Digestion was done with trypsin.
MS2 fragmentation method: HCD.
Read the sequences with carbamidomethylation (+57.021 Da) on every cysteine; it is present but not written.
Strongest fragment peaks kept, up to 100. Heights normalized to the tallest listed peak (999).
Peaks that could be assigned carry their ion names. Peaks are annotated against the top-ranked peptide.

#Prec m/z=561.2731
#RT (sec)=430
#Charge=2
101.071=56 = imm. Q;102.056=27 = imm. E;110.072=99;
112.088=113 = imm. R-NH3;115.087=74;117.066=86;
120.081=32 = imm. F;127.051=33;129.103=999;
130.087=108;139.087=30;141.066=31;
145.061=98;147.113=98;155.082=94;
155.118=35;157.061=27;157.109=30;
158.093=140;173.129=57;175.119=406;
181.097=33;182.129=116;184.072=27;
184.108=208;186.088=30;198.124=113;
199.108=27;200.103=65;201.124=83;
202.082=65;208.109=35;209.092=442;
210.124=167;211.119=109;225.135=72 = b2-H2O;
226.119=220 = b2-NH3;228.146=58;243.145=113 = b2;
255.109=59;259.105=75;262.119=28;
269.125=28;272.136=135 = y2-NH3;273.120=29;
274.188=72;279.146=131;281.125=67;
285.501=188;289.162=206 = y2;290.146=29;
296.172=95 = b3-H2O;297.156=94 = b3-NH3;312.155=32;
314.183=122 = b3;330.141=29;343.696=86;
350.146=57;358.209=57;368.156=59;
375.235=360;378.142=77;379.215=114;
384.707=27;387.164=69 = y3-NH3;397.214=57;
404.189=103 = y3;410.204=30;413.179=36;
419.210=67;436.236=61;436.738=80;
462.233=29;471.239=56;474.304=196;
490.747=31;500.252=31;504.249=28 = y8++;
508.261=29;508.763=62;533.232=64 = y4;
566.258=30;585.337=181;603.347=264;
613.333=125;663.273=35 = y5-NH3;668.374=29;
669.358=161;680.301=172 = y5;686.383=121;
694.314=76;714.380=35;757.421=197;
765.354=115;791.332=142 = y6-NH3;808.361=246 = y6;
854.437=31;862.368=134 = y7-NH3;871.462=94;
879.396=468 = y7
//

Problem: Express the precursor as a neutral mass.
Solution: Subtract 1.00728 from the m/z and multiply the result by 2: 1120.532 Da.

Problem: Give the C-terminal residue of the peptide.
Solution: Asparagine, N.

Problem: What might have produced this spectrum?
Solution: NKAQFEDRN [0.99]

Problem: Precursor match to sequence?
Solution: Expected m/z 561.2703; deviation +4.9 ppm.